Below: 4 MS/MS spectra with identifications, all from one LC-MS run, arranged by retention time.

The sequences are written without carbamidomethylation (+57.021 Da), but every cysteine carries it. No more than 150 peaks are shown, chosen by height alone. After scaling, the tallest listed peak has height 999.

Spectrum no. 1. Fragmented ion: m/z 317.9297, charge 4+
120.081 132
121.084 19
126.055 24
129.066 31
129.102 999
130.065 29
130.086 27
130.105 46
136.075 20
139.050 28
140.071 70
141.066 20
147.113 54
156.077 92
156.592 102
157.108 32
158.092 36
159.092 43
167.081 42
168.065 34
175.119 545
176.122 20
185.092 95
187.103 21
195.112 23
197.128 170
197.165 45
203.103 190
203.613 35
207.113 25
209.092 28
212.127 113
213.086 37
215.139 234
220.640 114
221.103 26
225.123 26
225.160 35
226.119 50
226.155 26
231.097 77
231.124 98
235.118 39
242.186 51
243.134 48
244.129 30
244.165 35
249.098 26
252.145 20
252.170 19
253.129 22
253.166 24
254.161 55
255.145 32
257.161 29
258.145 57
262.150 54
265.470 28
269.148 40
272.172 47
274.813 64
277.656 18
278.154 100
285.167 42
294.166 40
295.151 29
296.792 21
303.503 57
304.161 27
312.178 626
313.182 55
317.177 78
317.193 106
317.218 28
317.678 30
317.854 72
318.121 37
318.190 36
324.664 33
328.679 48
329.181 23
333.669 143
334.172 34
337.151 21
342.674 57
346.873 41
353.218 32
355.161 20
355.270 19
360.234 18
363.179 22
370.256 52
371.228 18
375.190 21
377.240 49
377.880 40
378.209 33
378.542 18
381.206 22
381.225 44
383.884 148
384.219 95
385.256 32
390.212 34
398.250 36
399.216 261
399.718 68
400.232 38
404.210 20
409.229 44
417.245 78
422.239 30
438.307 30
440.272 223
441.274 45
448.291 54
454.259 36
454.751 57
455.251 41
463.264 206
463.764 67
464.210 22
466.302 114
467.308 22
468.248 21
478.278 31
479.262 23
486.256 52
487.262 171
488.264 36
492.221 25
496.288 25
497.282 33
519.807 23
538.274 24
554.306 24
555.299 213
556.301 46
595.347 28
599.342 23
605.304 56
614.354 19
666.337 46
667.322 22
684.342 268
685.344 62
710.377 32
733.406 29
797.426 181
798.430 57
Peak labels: [(175.119, "y_1"), (312.178, "y_2"), (156.592, "y_2++"), (440.272, "y_3"), (220.640, "y_3++"), (555.299, "y_4"), (278.154, "y_4++"), (684.342, "y_5"), (342.674, "y_5++"), (797.426, "y_6"), (399.216, "y_6++"), (463.264, "y_7++"), (519.807, "y_8++"), (346.873, "y_8+++"), (231.097, "b_2"), (479.262, "b_8++"), (157.108, "y_1-H2O"), (158.092, "y_1-NH3"), (294.166, "y_2-H2O"), (295.151, "y_2-NH3"), (212.127, "y_3-NH3++"), (538.274, "y_4-NH3"), (269.148, "y_4-H2O++"), (666.337, "y_5-H2O"), (333.669, "y_5-H2O++"), (390.212, "y_6-H2O++"), (454.751, "y_7-NH3++"), (213.086, "b_2-H2O"), (203.103, "a_2"), (215.139, "int EL-CO"), (225.123, "int EL-H2O"), (242.186, "int LK"), (243.134, "int EL"), (244.129, "int DK"), (353.218, "int ELK-H2O"), (355.270, "int LKL"), (371.228, "int ELK"), (486.256, "int KLED"), (176.122, "y_1 isotope"), (313.182, "y_2 isotope"), (334.172, "y_5-H2O++ isotope"), (399.718, "y_6++ isotope"), (441.274, "y_3 isotope"), (455.251, "y_7-NH3++ isotope"), (463.764, "y_7++ isotope"), (556.301, "y_4 isotope"), (685.344, "y_5 isotope"), (798.430, "y_6 isotope")]
What it could be:
  TELKLEDKHR (confident, 99%)
From protein: Mucin-2 (MUC2, Q02817)

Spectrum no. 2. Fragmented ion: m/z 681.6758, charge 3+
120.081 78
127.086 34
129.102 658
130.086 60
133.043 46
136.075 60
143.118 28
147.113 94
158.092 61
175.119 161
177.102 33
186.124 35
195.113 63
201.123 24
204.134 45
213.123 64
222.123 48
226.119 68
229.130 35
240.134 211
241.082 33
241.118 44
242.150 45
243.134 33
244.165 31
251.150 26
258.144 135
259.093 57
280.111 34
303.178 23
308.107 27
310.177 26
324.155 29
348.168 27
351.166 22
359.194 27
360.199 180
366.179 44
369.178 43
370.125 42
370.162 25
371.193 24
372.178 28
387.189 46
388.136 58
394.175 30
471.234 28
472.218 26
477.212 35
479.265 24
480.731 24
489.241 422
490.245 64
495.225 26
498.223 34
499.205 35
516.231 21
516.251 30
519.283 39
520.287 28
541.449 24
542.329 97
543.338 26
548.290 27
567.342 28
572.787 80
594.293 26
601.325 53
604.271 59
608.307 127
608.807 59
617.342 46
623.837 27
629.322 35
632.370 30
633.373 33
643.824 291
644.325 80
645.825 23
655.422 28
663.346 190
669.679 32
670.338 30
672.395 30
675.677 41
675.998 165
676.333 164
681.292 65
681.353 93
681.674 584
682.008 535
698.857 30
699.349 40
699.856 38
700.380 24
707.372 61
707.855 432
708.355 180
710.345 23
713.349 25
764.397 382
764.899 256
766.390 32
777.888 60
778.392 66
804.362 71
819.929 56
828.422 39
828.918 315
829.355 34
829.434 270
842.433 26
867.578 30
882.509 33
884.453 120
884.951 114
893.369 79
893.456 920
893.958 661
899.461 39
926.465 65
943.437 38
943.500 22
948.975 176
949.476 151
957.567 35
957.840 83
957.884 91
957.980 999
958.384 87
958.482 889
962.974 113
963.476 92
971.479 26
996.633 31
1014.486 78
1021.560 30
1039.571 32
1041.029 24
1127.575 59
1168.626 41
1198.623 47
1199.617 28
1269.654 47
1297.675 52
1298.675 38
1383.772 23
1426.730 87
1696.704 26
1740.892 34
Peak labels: [(175.119, "y_1"), (303.178, "y_3"), (360.199, "y_4"), (489.241, "y_5"), (604.271, "y_6"), (804.362, "y_8"), (480.731, "y_9++"), (516.251, "y_10++"), (572.787, "y_11++"), (608.307, "y_12++"), (643.824, "y_13++"), (707.855, "y_14++"), (764.397, "y_15++"), (828.918, "y_16++"), (893.456, "y_17++"), (258.144, "b_2"), (387.189, "b_3"), (516.231, "b_4"), (629.322, "b_5"), (828.422, "b_7"), (899.461, "b_8"), (777.888, "b_14++"), (158.092, "y_1-NH3"), (229.130, "y_2-NH3"), (471.234, "y_5-H2O"), (472.218, "y_5-NH3"), (943.437, "y_9-NH3"), (698.857, "y_14-H2O++"), (699.349, "y_14-NH3++"), (240.134, "b_2-H2O"), (241.118, "b_2-NH3"), (369.178, "b_3-H2O"), (370.162, "b_3-NH3"), (498.223, "b_4-H2O"), (499.205, "b_4-NH3"), (359.194, "a_3"), (675.677, "precursor-H2O+++"), (675.998, "precursor-NH3+++"), (681.674, "precursor+++"), (241.082, "int EE-H2O"), (242.150, "int LQ"), (243.134, "int EL"), (259.093, "int EE"), (370.125, "int EEE-H2O"), (371.193, "int ELQ"), (372.178, "int EEL"), (388.136, "int EEE"), (490.245, "y_5 isotope"), (608.807, "y_12++ isotope"), (644.325, "y_13++ isotope"), (676.333, "precursor-NH3+++ isotope"), (682.008, "precursor+++ isotope"), (699.856, "y_14-NH3++ isotope"), (708.355, "y_14++ isotope"), (764.899, "y_15++ isotope"), (778.392, "b_14++ isotope"), (893.958, "y_17++ isotope")]
What it could be:
  KEEELQAALARAEDEGGAR (confident, 99%)
From protein: Myosin-14 (MYH14, Q7Z406)

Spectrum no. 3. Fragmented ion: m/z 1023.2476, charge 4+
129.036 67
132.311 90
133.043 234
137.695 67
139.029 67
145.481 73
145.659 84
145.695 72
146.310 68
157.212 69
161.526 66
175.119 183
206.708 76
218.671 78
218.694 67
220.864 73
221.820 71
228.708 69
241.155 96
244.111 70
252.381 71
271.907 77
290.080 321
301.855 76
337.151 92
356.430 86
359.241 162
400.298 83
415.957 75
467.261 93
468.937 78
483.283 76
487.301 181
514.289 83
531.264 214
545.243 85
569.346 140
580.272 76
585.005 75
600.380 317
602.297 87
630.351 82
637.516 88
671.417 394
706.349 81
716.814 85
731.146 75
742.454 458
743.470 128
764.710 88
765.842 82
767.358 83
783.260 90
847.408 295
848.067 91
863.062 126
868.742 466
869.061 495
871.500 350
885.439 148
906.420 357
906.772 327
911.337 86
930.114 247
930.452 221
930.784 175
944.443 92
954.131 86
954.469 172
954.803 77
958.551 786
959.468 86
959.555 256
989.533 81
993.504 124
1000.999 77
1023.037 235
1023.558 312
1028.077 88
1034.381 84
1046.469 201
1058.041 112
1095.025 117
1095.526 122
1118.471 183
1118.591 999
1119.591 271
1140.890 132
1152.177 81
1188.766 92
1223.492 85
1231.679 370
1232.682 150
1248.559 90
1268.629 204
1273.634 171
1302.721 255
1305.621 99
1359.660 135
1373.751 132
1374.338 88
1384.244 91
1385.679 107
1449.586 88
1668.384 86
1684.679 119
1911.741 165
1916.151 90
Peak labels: [(175.119, "y_1"), (359.241, "y_3"), (487.301, "y_4"), (600.380, "y_5"), (671.417, "y_6"), (742.454, "y_7"), (871.500, "y_8"), (958.551, "y_9"), (290.080, "b_2"), (531.264, "b_4"), (602.297, "b_5"), (580.272, "b_10++"), (868.742, "b_24+++"), (906.420, "b_25+++"), (930.114, "b_26+++"), (133.043, "immonium C(cam)"), (930.452, "b_26+++ isotope"), (930.784, "b_26+++ 2nd isotope"), (959.555, "y_9 isotope")]
What it could be:
  [Carbamyl]-N[Deamidated]MKLADDVDLEQVANETHGHVGADLAALCSEAALQAIR (fairly confident, 90%)
From protein: Transitional endoplasmic reticulum ATPase (VCP, P55072)

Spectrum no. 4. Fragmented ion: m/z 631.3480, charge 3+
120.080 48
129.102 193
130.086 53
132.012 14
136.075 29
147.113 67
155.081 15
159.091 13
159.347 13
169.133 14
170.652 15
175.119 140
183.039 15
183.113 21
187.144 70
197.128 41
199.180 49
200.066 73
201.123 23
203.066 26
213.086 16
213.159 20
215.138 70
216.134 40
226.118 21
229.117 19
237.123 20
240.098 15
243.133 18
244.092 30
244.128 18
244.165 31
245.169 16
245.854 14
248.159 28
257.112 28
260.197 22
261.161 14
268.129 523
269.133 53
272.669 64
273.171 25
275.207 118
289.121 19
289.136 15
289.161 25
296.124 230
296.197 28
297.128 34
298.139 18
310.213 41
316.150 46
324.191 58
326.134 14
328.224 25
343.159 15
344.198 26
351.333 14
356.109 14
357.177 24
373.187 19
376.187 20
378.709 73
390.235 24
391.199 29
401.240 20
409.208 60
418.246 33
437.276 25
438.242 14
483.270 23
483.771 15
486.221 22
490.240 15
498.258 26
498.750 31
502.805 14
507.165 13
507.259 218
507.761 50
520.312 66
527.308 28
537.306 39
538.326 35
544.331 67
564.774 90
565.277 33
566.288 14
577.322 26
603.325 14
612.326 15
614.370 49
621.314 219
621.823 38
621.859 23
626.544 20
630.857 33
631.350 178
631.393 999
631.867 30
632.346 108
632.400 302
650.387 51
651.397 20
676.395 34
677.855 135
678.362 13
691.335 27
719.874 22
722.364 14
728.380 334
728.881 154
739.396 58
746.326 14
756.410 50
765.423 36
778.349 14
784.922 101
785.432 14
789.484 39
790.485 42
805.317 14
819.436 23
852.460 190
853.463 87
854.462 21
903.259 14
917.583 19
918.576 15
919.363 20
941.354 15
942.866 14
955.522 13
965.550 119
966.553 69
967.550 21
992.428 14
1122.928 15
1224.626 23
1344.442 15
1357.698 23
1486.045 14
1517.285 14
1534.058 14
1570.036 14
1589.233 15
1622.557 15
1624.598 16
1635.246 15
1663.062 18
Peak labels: [(175.119, "y_1"), (289.161, "y_2"), (544.331, "y_4"), (272.669, "y_4++"), (756.410, "y_6"), (378.709, "y_6++"), (507.259, "y_8++"), (564.774, "y_9++"), (621.314, "y_10++"), (677.855, "y_11++"), (728.380, "y_12++"), (784.922, "y_13++"), (324.191, "b_3"), (437.276, "b_4"), (538.326, "b_5"), (527.308, "y_4-NH3"), (498.258, "y_8-H2O++"), (498.750, "y_8-NH3++"), (520.312, "b_5-H2O"), (183.113, "a_2"), (296.197, "a_3"), (631.350, "precursor+++"), (310.213, "int IIT-H2O"), (328.224, "int IIT"), (357.177, "int LDQ"), (486.221, "int LDQE"), (273.171, "y_4++ isotope"), (507.761, "y_8++ isotope"), (565.277, "y_9++ isotope"), (678.362, "y_11++ isotope"), (728.881, "y_12++ isotope")]
What it could be:
  [Gln->pyro-Glu]-QVIITILDQEPDVRNR (confident, 99%)
From protein: Meprin A subunit alpha (MEP1A, Q16819)

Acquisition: The specimen is from Homo sapiens. Sample details: clinical group: histologically normal; time: fetal; material: gut; extract: basic reversed-phase peptide fractionation; method: basic reversed-phase fractionation, LTQ Orbitrap Elite; fraction: 22. Enzyme used for proteolysis: trypsin. Peptides were fragmented with HCD.